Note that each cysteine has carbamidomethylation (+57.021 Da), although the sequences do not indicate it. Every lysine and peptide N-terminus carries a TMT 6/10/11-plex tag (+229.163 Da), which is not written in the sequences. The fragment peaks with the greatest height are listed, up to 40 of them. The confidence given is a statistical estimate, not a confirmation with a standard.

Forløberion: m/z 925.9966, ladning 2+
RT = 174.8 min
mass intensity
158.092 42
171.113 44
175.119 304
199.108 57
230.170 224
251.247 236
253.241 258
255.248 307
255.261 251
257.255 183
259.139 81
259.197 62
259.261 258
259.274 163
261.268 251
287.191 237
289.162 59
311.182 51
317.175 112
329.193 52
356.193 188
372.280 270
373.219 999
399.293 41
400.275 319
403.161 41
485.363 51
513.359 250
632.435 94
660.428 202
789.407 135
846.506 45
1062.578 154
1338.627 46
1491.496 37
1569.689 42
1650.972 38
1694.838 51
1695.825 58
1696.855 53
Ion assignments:
175.119 y1
373.219 y3
789.407 y7
1338.627 y11
287.191 b1
400.275 b2
513.359 b3
660.428 b4
846.506 b5
1062.578 b7
158.092 y1-NH3
259.139 y2-NH3
356.193 y3-NH3
259.197 a1
372.280 a2
485.363 a3
632.435 a4
171.113 internal PT-CO
199.108 internal PT
403.161 internal WTD
230.170 tag ion
ID: GILFWTDISTDPTR, probability 99%
Elemental formula: C82[13C]4H132N19[15N]O25; Theoretical neutral mass: 1849.9777 Da; Share of listed intensity explained: 61%; Bonds covered: 8 of 13; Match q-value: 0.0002; From protein: Low-density lipoprotein receptor-related protein 4 (MGAL_10B001172, A0A8B6GDJ8); Taxon: Mytilus galloprovincialis; Observed mass: 1849.979 Da

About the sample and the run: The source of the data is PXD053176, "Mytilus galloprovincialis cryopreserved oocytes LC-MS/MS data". The sample was prepared from Mytilus galloprovincialis. Conditions of this sample: material: oocytes; multiplexed conditions: seawater control, DMSO 1.5 M, ethylene glycol 1.5 M, each cryoprotectant with flash freezing or monitored slow freezing; fraction: 7. The proteins had been digested by trypsin. Instrument: LTQ Orbitrap Elite.